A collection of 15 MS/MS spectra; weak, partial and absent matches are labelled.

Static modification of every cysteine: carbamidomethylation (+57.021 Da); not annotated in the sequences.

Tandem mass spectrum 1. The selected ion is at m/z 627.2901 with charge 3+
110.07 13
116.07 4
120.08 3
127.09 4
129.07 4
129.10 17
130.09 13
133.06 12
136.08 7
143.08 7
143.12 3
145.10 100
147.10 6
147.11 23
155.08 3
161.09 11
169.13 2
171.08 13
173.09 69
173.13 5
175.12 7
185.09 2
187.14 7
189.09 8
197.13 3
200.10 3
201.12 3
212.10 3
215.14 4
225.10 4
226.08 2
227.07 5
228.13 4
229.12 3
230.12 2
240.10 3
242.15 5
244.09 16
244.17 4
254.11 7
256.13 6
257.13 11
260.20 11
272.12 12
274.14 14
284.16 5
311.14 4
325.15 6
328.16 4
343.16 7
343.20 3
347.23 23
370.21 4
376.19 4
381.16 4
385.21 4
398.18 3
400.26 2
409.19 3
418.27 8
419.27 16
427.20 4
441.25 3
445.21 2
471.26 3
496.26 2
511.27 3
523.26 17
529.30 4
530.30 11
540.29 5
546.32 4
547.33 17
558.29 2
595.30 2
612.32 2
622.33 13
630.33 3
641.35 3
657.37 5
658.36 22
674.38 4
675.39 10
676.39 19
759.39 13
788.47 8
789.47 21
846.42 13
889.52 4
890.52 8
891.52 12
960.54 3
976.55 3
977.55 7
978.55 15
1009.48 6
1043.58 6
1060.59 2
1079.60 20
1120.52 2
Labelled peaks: nothing assigned
Candidate: no reliable match

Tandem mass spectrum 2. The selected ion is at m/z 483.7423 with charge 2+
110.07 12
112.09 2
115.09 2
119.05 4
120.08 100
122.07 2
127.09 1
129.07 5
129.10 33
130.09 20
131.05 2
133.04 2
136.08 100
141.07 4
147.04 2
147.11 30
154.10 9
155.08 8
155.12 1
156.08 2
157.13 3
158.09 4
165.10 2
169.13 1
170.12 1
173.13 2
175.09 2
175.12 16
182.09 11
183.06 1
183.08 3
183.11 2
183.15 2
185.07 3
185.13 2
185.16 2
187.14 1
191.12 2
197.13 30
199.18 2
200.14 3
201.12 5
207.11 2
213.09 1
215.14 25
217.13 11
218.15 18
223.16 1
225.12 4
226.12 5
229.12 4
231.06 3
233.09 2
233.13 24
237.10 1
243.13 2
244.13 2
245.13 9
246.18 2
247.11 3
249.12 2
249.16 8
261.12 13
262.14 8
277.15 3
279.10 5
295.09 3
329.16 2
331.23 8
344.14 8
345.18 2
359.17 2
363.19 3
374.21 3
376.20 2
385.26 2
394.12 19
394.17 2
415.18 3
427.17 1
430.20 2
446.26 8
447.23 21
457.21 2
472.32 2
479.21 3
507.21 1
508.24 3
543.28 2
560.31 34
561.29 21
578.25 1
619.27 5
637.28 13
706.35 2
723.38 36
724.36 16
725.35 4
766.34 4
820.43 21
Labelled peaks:
129.10  y1-H2O
130.09  y1-NH3
136.08  immonium Y
147.11  y1
200.14  y2-H2O
201.12  y2-NH3
215.14  a2
218.15  y2
225.12  b2-H2O
243.13  b2
331.23  y3
344.14  internal-DDL
394.12  internal-YDD
415.18  internal-DDLA
446.26  y4
507.21  internal-LYDD
561.29  y5
Candidate: ELYDDLAK, fairly high

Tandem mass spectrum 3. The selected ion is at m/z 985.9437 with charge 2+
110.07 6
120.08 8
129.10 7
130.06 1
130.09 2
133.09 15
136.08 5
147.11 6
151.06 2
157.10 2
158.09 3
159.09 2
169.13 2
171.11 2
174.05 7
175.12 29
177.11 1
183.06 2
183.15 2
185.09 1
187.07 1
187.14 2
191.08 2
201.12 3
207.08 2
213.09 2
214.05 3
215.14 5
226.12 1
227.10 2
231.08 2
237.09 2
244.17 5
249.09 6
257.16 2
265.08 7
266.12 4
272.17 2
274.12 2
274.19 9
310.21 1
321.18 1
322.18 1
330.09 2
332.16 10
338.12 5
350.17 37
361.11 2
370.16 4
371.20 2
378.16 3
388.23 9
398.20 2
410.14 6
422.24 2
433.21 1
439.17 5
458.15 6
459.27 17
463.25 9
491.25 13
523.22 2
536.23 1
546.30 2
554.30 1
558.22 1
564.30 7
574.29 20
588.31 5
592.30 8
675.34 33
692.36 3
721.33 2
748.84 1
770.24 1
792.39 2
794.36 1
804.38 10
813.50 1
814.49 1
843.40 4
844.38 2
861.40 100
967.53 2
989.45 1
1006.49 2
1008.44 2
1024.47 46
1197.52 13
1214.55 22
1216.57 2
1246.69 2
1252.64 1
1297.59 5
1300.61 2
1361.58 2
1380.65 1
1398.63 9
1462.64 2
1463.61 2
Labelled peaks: nothing assigned
Candidate: none found

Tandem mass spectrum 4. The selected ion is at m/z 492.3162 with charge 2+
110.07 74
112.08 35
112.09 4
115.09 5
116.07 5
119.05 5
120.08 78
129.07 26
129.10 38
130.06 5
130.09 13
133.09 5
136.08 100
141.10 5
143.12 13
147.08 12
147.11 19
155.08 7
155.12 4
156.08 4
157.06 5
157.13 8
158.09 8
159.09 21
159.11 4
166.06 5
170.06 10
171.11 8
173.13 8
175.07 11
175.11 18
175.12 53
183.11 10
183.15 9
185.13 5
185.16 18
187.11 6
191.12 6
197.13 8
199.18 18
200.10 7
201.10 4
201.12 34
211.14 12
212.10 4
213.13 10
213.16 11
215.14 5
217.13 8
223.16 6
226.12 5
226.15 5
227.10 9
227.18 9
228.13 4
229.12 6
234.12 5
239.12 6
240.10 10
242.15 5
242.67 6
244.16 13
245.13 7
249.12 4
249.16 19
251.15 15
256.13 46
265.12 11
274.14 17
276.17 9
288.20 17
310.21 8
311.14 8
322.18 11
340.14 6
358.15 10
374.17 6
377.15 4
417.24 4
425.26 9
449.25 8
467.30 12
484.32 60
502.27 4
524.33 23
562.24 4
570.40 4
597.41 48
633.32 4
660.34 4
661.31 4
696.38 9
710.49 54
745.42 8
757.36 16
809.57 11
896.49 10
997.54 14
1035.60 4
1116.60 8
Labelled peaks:
112.09  immonium R-NH3
147.08  a2
157.06  b2-H2O
158.09  y1-NH3
175.07  b2
175.12  y1
242.67  y4++
256.13  b3-H2O
274.14  b3
310.21  internal-PLV
467.30  y4-NH3
484.32  y4
597.41  y5
710.49  y6
Candidate: SSVILPLVR, fairly high

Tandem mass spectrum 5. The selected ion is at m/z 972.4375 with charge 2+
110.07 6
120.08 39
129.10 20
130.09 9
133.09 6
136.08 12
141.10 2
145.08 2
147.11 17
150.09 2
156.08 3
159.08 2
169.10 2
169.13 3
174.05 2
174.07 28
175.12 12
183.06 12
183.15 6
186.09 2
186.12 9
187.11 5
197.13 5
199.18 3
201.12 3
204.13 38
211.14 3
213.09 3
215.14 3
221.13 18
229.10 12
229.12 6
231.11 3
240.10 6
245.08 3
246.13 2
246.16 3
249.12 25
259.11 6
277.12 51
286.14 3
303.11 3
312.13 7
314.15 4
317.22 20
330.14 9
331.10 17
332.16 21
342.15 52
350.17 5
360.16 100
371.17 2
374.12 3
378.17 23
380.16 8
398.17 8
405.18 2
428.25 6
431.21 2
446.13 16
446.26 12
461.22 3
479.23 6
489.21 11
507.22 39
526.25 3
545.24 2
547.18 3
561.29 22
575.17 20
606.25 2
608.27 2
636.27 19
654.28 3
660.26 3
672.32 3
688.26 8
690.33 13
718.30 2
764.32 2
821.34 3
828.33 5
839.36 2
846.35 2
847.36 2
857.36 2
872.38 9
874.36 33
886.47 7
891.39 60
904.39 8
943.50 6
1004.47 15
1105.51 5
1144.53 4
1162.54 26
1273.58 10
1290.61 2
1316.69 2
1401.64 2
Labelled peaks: nothing assigned
Candidate: no reliable match

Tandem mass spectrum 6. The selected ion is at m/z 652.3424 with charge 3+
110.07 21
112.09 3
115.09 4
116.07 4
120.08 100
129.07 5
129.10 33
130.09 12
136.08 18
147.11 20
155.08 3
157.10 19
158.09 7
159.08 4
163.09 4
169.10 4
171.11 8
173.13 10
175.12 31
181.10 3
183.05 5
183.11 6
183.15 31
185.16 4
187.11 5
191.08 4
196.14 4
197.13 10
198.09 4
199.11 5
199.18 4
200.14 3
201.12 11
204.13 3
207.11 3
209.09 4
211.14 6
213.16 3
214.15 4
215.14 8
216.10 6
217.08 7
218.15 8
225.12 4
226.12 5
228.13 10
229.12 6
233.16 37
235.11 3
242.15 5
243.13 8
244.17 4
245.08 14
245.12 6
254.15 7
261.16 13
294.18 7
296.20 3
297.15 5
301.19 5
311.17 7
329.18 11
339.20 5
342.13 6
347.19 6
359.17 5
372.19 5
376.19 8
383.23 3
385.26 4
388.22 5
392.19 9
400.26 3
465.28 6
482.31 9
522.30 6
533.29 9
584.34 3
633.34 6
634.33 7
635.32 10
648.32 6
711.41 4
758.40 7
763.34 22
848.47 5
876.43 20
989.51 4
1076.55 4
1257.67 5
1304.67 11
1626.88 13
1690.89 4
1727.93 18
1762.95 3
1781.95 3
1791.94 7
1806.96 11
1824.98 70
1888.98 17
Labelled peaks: nothing assigned
Candidate: not identified

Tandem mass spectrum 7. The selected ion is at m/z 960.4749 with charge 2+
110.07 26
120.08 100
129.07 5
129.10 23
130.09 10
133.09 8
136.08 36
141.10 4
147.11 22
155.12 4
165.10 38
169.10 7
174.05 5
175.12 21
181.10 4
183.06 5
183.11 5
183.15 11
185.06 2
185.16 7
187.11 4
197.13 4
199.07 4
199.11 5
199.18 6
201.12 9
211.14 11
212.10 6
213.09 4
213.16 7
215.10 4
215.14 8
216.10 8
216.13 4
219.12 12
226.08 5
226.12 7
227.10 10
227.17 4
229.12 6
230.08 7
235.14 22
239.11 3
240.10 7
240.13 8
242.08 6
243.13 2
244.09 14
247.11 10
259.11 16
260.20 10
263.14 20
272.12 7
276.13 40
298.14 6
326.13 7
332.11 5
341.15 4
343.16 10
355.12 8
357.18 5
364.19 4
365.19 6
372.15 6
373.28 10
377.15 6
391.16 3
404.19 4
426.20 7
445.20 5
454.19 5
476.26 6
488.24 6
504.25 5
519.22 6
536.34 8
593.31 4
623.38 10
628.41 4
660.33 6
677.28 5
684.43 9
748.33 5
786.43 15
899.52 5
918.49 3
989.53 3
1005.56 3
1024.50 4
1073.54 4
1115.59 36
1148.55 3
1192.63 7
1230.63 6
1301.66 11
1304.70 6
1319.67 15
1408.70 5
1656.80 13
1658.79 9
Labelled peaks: nothing assigned
Candidate: none found

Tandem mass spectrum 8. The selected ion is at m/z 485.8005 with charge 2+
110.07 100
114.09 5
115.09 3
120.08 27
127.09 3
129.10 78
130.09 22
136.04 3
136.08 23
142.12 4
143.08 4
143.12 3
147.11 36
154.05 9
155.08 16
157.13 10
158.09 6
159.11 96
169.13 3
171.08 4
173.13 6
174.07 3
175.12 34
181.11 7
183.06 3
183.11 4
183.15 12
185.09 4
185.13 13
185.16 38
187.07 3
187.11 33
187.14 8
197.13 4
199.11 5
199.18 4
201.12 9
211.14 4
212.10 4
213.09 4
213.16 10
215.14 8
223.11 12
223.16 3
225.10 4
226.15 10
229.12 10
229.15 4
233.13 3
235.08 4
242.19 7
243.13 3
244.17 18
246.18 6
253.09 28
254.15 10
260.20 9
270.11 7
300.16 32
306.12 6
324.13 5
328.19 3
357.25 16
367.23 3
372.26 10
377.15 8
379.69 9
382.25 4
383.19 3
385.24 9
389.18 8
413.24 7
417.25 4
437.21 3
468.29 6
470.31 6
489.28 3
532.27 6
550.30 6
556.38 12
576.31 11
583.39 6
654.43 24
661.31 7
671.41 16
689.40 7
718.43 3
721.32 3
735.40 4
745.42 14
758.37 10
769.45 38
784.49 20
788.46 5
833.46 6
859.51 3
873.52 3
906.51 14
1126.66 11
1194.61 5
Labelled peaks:
129.10  y1-H2O
130.09  y1-NH3
147.11  y1
159.11  a2
187.11  b2
226.15  y2-H2O
244.17  y2
300.16  internal-LDA
328.19  internal-VLD
372.26  y3
413.24  internal-LDAI
556.38  y5
671.41  y6
784.49  y7
Candidate: SVLDAIKPK, fairly high

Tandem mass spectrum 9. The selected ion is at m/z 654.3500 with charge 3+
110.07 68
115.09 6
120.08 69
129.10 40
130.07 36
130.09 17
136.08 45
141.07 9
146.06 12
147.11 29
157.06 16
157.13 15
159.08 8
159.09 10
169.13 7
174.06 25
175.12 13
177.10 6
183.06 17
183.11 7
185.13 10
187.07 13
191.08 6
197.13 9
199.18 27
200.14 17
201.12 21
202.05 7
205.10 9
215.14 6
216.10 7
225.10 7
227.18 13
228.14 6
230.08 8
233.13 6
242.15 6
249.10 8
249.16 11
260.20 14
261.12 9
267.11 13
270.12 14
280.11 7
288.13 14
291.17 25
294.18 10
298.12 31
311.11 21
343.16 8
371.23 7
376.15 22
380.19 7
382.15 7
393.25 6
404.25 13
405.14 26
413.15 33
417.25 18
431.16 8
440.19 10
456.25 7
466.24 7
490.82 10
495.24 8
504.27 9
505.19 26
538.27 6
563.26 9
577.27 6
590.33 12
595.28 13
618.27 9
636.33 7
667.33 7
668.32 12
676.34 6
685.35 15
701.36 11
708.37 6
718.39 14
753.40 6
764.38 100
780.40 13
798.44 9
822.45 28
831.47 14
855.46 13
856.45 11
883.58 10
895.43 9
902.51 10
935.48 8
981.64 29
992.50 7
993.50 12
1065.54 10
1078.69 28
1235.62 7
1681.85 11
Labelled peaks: nothing assigned
Candidate: no confident match

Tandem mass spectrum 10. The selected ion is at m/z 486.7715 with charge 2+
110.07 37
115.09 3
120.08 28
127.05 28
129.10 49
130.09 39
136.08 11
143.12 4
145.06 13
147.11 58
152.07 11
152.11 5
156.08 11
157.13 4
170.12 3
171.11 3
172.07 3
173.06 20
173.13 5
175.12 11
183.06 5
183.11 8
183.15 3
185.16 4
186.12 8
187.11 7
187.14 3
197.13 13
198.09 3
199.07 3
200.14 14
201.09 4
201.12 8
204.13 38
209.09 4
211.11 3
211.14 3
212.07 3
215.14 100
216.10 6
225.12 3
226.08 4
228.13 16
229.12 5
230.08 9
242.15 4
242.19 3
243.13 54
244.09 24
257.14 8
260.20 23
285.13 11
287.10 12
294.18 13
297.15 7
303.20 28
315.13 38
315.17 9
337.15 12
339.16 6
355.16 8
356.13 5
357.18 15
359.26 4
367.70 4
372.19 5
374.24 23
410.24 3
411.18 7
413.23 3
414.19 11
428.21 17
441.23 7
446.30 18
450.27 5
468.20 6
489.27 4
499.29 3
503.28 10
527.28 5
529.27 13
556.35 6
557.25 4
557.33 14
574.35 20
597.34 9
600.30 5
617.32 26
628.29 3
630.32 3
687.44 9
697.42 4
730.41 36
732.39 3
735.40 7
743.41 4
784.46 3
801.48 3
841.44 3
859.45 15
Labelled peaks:
129.10  y1-H2O
130.09  y1-NH3
147.11  y1
186.12  y2-H2O
187.11  y2-NH3
204.13  y2
215.14  a2
225.12  b2-H2O
228.13  internal-AVG
243.13  b2
303.20  y3
315.13  internal-NEA
339.16  internal-EIN-H2O
357.18  internal-EIN
374.24  y4
414.19  internal-NEAV
503.28  y5
600.30  y6-NH3
617.32  y6
730.41  y7
841.44  y8-H2O
859.45  y8
Candidate: LEINEAVGK, high

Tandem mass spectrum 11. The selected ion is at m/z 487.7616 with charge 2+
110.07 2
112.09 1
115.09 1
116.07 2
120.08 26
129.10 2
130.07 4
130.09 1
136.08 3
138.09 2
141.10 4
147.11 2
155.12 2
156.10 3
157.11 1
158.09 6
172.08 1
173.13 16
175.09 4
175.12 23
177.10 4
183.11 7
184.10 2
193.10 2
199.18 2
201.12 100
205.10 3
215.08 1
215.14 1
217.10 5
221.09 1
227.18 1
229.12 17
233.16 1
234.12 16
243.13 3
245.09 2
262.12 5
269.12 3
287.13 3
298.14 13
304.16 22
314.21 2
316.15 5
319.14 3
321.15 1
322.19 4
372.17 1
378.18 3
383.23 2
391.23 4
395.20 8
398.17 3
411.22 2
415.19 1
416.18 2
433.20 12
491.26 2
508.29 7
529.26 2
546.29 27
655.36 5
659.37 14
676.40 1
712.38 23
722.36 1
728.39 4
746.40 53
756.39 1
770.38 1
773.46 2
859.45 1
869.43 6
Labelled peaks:
112.09  immonium R-NH3
157.11  y1-H2O
158.09  y1-NH3
175.12  y1
199.18  internal-LL-CO
201.12  a2
215.14  internal-LE-CO
227.18  internal-LL
229.12  b2
243.13  internal-LE
287.13  y2-NH3
298.14  b3-H2O
304.16  y2
314.21  internal-LSL
316.15  b3
372.17  internal-LEE
411.22  b4-H2O
415.19  y3-H2O
416.18  y3-NH3
433.20  y3
529.26  y4-NH3
546.29  y4
659.37  y5
728.39  y6-H2O
746.40  y6
Candidate: DLSLLEER, high

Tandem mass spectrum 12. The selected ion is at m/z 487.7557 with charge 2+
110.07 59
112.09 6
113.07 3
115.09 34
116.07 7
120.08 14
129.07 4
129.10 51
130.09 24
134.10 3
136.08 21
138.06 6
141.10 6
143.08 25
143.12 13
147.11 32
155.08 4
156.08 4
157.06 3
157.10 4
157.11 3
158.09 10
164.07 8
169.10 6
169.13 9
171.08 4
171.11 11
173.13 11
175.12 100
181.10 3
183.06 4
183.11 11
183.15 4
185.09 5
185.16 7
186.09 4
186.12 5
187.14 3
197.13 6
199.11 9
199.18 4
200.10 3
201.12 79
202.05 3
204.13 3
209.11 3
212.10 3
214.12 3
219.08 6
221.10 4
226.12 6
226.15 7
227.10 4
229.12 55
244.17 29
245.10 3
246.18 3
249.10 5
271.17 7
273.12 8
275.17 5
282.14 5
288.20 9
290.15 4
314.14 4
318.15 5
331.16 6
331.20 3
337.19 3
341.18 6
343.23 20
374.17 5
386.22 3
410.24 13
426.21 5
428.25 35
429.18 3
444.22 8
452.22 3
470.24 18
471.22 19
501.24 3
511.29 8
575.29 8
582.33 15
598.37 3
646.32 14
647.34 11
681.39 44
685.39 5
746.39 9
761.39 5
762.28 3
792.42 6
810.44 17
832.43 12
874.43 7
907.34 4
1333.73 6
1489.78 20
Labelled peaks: nothing assigned
Candidate: no reliable match

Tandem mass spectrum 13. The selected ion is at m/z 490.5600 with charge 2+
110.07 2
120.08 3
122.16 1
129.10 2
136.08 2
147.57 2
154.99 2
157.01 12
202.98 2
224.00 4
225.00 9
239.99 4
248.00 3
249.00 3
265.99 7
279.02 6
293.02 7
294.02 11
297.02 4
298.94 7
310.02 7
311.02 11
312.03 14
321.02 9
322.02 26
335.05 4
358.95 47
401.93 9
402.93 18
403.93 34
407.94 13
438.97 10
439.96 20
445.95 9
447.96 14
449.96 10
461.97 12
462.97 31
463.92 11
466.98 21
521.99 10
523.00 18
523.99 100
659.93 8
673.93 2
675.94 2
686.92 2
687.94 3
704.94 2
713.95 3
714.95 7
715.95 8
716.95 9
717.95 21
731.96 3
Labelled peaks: nothing assigned
Candidate: unidentified

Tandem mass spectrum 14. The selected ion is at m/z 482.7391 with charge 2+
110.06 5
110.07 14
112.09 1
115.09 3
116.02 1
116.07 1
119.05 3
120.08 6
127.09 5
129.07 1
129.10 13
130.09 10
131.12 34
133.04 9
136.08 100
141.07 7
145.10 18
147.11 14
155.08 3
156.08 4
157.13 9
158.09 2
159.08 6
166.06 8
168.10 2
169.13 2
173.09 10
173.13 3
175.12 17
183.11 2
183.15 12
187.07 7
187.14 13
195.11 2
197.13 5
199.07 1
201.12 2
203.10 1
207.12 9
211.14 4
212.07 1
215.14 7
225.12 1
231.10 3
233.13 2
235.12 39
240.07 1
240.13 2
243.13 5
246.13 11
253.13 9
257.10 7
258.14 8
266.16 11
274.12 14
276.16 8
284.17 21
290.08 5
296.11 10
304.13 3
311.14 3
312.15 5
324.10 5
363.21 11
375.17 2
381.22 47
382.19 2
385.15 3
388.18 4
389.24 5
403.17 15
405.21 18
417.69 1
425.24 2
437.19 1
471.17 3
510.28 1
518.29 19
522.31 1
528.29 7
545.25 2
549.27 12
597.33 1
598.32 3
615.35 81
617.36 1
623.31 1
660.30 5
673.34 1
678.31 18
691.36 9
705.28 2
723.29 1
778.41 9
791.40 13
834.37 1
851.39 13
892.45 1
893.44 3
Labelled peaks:
110.07  immonium H
120.08  immonium F
129.10  y1-H2O
130.09  y1-NH3
133.04  immonium C(cam)
136.08  immonium Y
147.11  y1
246.13  a2
266.16  y2-H2O
274.12  b2
284.17  y2
363.21  y3-H2O
381.22  y3
382.19  internal-FPH
417.69  y6-NH3++
437.19  b3
471.17  internal-CYF
510.28  y4-H2O
528.29  y4
545.25  internal-YFPH
691.36  y5
851.39  y6
Candidate: LCYFPHK, fairly high

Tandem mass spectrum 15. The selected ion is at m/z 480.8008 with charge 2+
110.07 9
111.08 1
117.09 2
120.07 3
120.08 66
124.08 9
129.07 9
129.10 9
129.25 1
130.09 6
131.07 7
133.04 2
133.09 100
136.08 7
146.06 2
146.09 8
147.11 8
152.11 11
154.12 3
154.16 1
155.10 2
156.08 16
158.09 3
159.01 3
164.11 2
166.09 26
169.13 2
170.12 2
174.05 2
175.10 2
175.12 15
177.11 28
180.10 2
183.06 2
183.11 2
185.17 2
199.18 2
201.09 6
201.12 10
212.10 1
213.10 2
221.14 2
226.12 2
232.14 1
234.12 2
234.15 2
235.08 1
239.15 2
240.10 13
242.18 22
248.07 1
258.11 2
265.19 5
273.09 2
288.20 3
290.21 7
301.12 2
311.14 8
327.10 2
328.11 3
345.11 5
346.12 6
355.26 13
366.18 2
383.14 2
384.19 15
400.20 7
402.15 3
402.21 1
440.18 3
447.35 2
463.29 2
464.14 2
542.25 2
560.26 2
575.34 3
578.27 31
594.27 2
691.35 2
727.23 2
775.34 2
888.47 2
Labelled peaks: nothing assigned
Candidate: unknown

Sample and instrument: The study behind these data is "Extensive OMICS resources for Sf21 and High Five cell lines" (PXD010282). The study covers Spodoptera frugiperda and Trichoplusia ni. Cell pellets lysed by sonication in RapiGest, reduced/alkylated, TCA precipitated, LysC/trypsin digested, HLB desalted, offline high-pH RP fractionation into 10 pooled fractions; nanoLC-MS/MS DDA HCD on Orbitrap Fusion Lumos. Enzyme used for proteolysis: trypsin. These are deconvoluted peaks, so an ion of higher charge, the precursor included, can appear at its 1+ m/z.